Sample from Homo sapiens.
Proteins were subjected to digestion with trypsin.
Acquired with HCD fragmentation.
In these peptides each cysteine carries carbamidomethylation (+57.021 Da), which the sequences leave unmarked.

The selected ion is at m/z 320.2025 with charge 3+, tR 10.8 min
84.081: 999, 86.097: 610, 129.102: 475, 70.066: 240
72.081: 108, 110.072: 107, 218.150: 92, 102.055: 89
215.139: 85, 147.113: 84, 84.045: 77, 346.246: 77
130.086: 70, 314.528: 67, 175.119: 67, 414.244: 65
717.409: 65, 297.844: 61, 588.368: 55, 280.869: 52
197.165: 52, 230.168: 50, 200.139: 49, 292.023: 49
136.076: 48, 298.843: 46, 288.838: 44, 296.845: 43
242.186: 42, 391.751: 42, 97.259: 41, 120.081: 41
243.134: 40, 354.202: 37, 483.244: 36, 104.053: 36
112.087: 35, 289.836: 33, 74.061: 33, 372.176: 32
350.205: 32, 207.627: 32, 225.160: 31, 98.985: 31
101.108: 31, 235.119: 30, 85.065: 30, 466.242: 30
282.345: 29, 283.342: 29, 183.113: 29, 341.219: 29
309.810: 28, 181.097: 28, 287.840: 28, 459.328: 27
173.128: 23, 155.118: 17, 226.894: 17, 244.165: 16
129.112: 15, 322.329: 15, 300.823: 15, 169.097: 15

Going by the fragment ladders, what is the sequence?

With a charge of 3+, the precursor at m/z 320.2025 amounts to 957.586 Da as a neutral molecule.

y ions in order from the C-terminus, measured from water plus a proton (19.018):
y1 147.113: +128.095 = K
y2 218.150: +71.037 = A
y3 346.246: +128.096 = K
y4 459.328: +113.082 = L/I
y5 588.368: +129.040 = E
y6 717.409: +129.041 = E
Delta mass, final y ion to intact peptide (MH+): 241.18 = a gap (could be K + L/I, in either order)

From these steps alone: <gap 241.18>EELKAK. Mass does not tell L from I, so L stands for either.

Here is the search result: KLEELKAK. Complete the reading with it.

The gap of 241.18 is KL, calculated 241.179.
The peptide's calculated mass is 957.586 Da.

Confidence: 99%
Peak annotations: 74.061 y1 2+ | 84.045 imm. E-H2O | 84.081 imm. K-NH3 | 86.097 imm. L/I | 101.108 a1 | 102.055 imm. E | 129.102 y1-H2O | 130.086 y1-NH3 | 147.113 y1 | 200.139 y2-H2O | 218.150 y2 | 225.160 b2-NH3 | 230.168 y4 2+ | 242.186 b2 | 314.528 p-NH3 3+ | 346.246 y3 | 350.205 y6-H2O 2+ | 354.202 b3-NH3 | 372.176 int LEE | 459.328 y4 | 483.244 b4-NH3 | 588.368 y5 | 717.409 y6